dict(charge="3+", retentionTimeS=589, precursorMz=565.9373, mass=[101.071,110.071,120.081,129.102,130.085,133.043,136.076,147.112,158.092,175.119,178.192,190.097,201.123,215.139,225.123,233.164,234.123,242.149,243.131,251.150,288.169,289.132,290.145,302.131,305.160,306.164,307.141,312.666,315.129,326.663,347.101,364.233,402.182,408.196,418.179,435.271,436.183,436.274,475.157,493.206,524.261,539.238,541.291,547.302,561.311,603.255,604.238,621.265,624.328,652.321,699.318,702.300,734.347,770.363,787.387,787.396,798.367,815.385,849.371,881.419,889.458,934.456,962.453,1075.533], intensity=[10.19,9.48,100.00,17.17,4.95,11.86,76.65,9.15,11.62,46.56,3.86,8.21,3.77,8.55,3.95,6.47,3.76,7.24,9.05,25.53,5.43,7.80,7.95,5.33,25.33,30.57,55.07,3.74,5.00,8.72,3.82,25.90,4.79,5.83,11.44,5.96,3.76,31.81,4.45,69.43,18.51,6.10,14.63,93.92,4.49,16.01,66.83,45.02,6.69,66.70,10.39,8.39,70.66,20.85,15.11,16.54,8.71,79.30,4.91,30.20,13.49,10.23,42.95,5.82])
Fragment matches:
101.071 immonium Q
110.071 immonium H
120.081 immonium F
129.102 y1-H2O
130.085 y1-NH3
133.043 immonium C(cam)
136.076 immonium Y
147.112 y1
242.149 int. LQ
251.150 b2
289.132 y2-H2O
302.131 y5-H2O^2
307.141 y2
315.129 int. QGE
326.663 b5^2
347.101 int. GEC[Carbamidomethyl]
364.233 b3
402.182 int. IC[Carbamidomethyl]Q
408.196 b6^2
436.183 y3
475.157 int. QGEC[Carbamidomethyl]
493.206 y4
524.261 b4
539.238 int. HIC[Carbamidomethyl]Q
603.255 y5-H2O
604.238 y5-NH3
621.265 y5
624.328 a5
652.321 b5
734.347 y6
787.387 a6
815.385 b6
881.419 y7
934.456 a7
962.453 b7
1075.533 b8
Candidates:
#1 LHIC[Carbamidomethyl]QYFLQGEC[Carbamidomethyl]K - near certain
Modifications: carbamidomethylation on C4 and carbamidomethylation on C12
Chemical formula: C75H114N20O21S2
Precursor error: -0.5 ppm
Share of listed intensity explained: 69%
Backbone bonds with an ion: 11 of 12
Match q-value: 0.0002

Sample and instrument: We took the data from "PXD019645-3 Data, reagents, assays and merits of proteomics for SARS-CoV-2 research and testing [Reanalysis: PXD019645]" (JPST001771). The digesting enzyme was trypsin. Mass spectrometer used: Orbitrap Fusion Lumos.